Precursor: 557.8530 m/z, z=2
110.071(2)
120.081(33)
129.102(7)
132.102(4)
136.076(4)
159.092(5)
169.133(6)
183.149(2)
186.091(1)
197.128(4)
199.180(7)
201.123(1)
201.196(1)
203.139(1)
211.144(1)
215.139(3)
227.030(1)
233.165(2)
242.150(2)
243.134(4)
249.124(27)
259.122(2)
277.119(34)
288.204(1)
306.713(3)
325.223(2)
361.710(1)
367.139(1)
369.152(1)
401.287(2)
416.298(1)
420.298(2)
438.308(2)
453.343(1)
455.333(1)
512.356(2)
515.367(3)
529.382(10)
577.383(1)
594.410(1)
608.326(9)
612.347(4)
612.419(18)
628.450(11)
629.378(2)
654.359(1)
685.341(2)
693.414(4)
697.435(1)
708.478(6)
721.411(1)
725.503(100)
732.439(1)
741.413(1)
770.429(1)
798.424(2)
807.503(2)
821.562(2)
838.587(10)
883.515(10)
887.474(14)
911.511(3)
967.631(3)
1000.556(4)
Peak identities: Imm-F at 120.081 | y1 at 132.102 | internal PV-CO at 169.133 | internal IP-CO at 183.149 | internal PV at 197.128 | internal IP at 211.144 | internal EI-CO at 215.139 | internal EI at 243.134 | a2 at 249.124 | b2 at 277.119 | y2 at 288.204 | internal PVK at 325.223 | y3 at 401.287 | internal IPVK at 438.308 | y4-NH3 at 512.356 | y4 at 529.382 | internal PVKIR at 594.410 | y5 at 628.450 | y6-NH3 at 708.478 | y6 at 725.503 | y7-NH3 at 821.562 | y7 at 838.587 | y8 at 967.631
Rank 1: FEIPVKIRL (98%)
PTMs: none; Backbone bonds with an ion: 8 of 8; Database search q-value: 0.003; Protein's organism: Homo sapiens; Measured neutral mass: 1113.691 Da; Residues whose order the peaks leave open: none

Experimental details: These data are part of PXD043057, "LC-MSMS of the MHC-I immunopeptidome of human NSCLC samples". Sample: Homo sapiens. Conditions of this sample: material: lung tumor tissue; clinical group: non-small cell lung carcinoma; extract: MHC class I immunoprecipitation (W6/32), eluted peptides. Measurement was carried out with no protease digestion. The peptides were measured on orbitrap.